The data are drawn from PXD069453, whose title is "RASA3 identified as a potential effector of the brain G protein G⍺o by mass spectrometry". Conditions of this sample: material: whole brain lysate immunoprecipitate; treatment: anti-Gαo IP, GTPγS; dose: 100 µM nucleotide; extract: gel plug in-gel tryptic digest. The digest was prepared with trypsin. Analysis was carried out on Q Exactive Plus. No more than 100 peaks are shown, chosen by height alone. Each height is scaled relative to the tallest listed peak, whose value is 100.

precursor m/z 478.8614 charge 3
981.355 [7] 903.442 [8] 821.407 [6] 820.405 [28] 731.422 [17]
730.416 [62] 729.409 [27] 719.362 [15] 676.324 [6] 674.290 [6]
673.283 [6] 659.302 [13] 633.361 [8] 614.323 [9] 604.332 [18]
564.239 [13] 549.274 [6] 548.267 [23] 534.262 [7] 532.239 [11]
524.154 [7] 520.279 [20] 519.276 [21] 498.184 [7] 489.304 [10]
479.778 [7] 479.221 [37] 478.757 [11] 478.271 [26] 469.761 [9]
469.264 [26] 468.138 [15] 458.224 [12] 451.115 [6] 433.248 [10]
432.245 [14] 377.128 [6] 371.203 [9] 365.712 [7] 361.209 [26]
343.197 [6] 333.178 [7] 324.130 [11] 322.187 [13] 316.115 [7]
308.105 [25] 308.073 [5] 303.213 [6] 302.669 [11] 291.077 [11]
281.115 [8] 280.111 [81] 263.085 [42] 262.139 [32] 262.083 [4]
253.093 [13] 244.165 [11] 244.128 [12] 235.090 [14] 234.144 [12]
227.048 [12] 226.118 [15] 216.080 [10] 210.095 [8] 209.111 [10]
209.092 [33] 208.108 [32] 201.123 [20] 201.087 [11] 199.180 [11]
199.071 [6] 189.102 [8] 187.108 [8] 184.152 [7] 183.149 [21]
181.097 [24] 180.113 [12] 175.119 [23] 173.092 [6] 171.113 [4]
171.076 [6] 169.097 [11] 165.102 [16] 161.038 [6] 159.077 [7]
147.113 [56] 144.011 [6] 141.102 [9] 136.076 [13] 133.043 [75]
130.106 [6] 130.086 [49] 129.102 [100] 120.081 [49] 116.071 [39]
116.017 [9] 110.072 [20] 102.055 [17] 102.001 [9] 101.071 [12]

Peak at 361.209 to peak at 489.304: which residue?
Gap of 128.095 observed, consistent with residue mass 128.095 for lysine (K).

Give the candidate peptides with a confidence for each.
C(cam)FC(cam)M(ox)TDDKVDK
Match confidence: 0.99

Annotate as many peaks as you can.
129.102 = y(1)-H2O, 280.111 = a(2), 133.043 = a(1), 147.113 = y(1), 120.081 = imm F, 130.086 = y(1)-NH3, 262.139 = y(2), 820.405 = y(7), 361.209 = y(3), 308.105 = b(2), 604.332 = y(5), 468.138 = b(3), 719.362 = y(6), 564.239 = y(9)^2, 244.128 = y(2)-H2O, 458.224 = int(DDKV), 532.239 = y(9)-CH4SO^2, 302.669 = y(5)^2, 489.304 = y(4), 903.442 = y(8)-CH4SO, 281.115 = a(2)+i, 130.106 = y(1)-H2O+i, 821.407 = y(7)+i, 343.197 = y(3)-H2O

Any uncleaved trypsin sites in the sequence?
1 left uncut: after K8.

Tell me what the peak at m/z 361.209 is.
You are looking at y(3) at m/z 361.209, which corresponds to the last 3 residues (VDK), charge 1+.

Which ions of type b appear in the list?
b2 and b3.

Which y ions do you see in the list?
y1, y2, y3, y4, y5, y6, y7 and y9.